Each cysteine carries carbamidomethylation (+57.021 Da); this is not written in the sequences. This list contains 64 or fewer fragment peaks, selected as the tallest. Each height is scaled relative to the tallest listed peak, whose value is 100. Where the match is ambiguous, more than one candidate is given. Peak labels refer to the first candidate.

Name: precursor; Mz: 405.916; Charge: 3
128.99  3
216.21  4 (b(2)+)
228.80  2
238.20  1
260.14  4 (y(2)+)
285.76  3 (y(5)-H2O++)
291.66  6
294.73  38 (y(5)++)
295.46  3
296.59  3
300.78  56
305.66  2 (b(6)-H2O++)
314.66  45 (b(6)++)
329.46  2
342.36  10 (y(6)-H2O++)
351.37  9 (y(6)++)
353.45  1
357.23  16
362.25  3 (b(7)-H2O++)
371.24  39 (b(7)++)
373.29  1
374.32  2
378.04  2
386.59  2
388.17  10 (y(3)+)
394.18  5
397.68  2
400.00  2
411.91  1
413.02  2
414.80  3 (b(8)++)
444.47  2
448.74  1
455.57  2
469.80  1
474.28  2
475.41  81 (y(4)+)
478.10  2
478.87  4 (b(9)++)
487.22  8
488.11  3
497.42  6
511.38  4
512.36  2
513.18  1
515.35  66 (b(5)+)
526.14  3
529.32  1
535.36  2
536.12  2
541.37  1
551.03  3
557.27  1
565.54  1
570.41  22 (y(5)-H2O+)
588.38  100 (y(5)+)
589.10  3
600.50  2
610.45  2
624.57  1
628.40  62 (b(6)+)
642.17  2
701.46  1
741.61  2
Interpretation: SKVEAILSQLK
Estimated confidence: 99%
Formula: C54H98N14O17; Matched intensity: 74%; Protein match: R-phenyllactate dehydratase beta subunit (fldC, A0A136WEH2); Residues: 2-12; Taxon: Anaerotignum neopropionicum; Order not fixed by the main ion series: S1-K2, V3-A5, L10-K11

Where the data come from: Species in the dataset: Acetobacterium wieringae and Anaerotignum neopropionicum DSM 3847. The sample: strain: Acetobacterium wieringae strain JM + Anaerotignum neopropionicum DSM 3847; material: cell pellet; treatment: carbon monoxide with 20 mM acetate; medium: basal medium with 1 mM formate, 0.1 g/L yeast extract, 20 mM acetate, CO/N2/CO2 (50:30:20) headspace; time: day 15; extract: SDS lysate, in-gel trypsin digest; fraction: gel slice 1. Proteins were cut into peptides with trypsin. How were the spectra acquired? On LTQ Orbitrap, using CID. Fragment masses are of low resolution, good to about 0.5 m/z.